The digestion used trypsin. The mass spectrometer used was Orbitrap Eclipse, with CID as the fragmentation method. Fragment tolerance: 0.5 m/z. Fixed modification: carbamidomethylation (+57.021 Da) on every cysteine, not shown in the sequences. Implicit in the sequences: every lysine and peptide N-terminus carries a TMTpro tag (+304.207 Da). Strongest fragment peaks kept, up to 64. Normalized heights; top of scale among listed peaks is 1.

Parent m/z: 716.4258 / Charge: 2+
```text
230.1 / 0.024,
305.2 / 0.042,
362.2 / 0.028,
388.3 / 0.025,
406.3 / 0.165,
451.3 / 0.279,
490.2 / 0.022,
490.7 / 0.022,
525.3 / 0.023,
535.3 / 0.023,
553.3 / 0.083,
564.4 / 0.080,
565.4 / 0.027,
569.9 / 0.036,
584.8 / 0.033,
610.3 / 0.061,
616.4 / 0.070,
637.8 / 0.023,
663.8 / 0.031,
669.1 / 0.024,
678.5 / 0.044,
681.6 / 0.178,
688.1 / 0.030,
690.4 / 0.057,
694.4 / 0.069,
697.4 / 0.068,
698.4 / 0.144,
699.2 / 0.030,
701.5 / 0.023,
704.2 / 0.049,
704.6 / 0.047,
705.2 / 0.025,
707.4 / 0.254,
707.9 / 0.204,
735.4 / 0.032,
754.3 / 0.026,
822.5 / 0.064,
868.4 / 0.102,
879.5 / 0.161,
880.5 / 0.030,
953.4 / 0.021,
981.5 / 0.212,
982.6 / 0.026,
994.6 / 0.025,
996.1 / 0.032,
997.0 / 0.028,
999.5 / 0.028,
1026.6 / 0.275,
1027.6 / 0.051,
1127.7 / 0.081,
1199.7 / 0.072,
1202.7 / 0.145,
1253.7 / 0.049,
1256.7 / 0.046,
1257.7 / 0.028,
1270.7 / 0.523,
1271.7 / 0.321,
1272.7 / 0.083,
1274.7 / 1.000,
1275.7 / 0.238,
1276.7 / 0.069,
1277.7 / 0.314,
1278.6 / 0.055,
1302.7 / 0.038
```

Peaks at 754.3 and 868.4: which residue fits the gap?
The peaks are 114.1 apart, matching asparagine (N) with residue mass 114.0.

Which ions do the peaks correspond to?
y1 = 451.3; y2 = 564.4; y3 = 678.5; y5 = 822.5; y6 = 879.5; y7 = 1026.6; b1 = 406.3; b2 = 553.3; b3 = 610.3; b4 = 697.4; b5 = 754.3; b6 = 868.4; b7 = 981.5; b2-H2O = 535.3; a2 = 525.3; parent-H2O 2+ = 707.4; y2 isotope = 565.4; y6 isotope = 880.5; b7 isotope = 982.6; y7 isotope = 1027.6

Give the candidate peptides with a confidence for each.
TFGSGNIK
P(correct): 0.99

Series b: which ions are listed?
b1, b2, b3, b4, b5, b6 and b7.

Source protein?
4-hydroxyphenylpyruvate dioxygenase (KY5_6719, A0A291QJN3), residues 334 to 341.

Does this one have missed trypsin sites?
No.

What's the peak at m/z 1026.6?
Identity of m/z 1026.6: y7 - the last 7 residues (FGSGNIK), charge 1+.